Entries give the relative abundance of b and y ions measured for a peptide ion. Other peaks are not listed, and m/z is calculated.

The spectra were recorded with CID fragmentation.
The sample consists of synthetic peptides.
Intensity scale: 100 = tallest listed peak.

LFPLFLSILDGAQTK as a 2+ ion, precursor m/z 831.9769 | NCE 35
248.160 3 y2
261.160 1 b2
358.213 5 b3
366.698 1 y7 2+
376.219 6 y3
423.240 1 y8 2+
447.256 4 y4
466.756 1 y9 2+
471.297 5 b4
504.278 13 y5
523.298 1 y10 2+
596.832 1 y11 2+
618.365 6 b5
619.305 29 y6
653.374 4 y12 2+
701.901 100 y13 2+
731.449 17 b6
732.389 29 y7
775.435 9 y14 2+
818.481 5 b7
845.473 10 y8
931.565 10 b8
932.505 25 y9
1044.649 15 b9
1045.589 16 y10
1159.676 8 b10
1192.657 11 y11
1216.698 4 b11
1287.735 8 b12
1305.741 2 y12
1402.794 12 y13
1415.793 5 b13
1516.841 4 b14
1549.862 1 y14

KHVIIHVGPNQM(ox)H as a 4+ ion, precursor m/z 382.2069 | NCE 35
133.584 1 b2 2+
152.060 1 y2 2+
156.077 14 y1
160.109 1 b4 3+
183.118 2 b3 2+
216.089 16 y3 2+
239.660 8 b4 2+
243.490 1 b6 3+
266.161 7 b2
273.110 2 y4 2+
276.513 7 b7 3+
295.520 32 b8 3+
303.112 27 y2
321.637 19 y5 2+
327.871 11 b9 3+
350.148 9 y6 2+
350.171 9 y9 3+
364.732 100 b6 2+
365.230 100 b3
365.886 93 b10 3+
387.866 3 y10 3+
399.682 22 y7 2+
408.572 12 b11 3+
414.266 43 b7 2+
420.889 5 y11 3+
431.171 31 y3
442.777 53 b8 2+
457.584 14 b12 3+
466.575 47 y12 3+
468.211 3 y8 2+
478.314 1 b4
491.303 33 b9 2+
524.753 24 y9 2+
545.214 8 y4
548.325 52 b10 2+
581.295 5 y10 2+
591.398 3 b5
612.354 5 b11 2+
630.830 1 y11 2+
642.266 3 y5
685.872 1 b12 2+
699.288 1 y6
699.359 1 y12 2+
728.457 1 b6
798.356 1 y7
827.525 1 b7
884.547 1 b8

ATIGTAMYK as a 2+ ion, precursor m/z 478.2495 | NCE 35
147.113 5 y1
173.092 25 b2
286.176 4 b3
307.154 1 y5 2+
310.176 8 y2
343.198 7 b4
392.207 76 y7 2+
441.217 10 y3
442.731 20 y8 2+
444.245 3 b5
512.254 12 y4
515.282 2 b6
613.301 16 y5
646.323 3 b7
670.323 100 y6
783.407 91 y7
809.386 9 b8
884.455 2 y8

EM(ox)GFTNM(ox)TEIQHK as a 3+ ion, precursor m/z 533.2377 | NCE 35
206.619 1 y3 2+
263.161 1 y4 2+
277.085 1 b2
284.172 1 y2
334.107 1 b3
412.230 1 y3
451.724 3 y7 2+
481.175 1 b4
508.745 20 y8 2+
525.314 5 y4
559.269 100 y9 2+
582.223 1 b5
632.803 9 y10 2+
654.357 1 y5
661.314 99 y11 2+
696.266 2 b6
726.300 1 b12 2+
734.832 1 y12 2+
755.405 1 y6
902.440 1 y7
944.349 1 b8
1073.391 1 b9
1117.531 1 y9
1186.475 1 b10

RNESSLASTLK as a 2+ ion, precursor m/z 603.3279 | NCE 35
260.160 15 y5 2+
260.197 15 y2
271.151 4 b2
316.703 2 y6 2+
344.175 8 b6 2+
360.219 1 y7 2+
361.245 10 y3
379.693 16 b7 2+
400.194 12 b3
423.209 4 b8 2+
448.277 19 y4
473.733 2 b9 2+
487.226 3 b4
519.314 10 y5
530.275 6 b10 2+
574.258 19 b5
632.398 5 y6
687.342 41 b6
719.430 3 y7
758.379 57 b7
806.462 23 y8
845.411 27 b8
935.504 3 y9
946.459 80 b9
1049.547 14 y10
1059.543 100 b10

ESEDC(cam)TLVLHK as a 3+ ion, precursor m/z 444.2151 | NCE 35
142.589 1 y2 2+
147.113 1 y1
199.132 29 y3 2+
217.082 1 b2
248.666 11 y4 2+
284.172 1 y2
305.208 5 y5 2+
355.732 17 y6 2+
397.256 3 y3
435.747 52 y7 2+
461.151 1 b4
496.324 3 y4
557.782 100 y9 2+
592.766 2 b10 2+
601.298 2 y10 2+
609.408 1 y5
710.456 1 y6
722.230 1 b6
835.314 1 b7
870.487 1 y7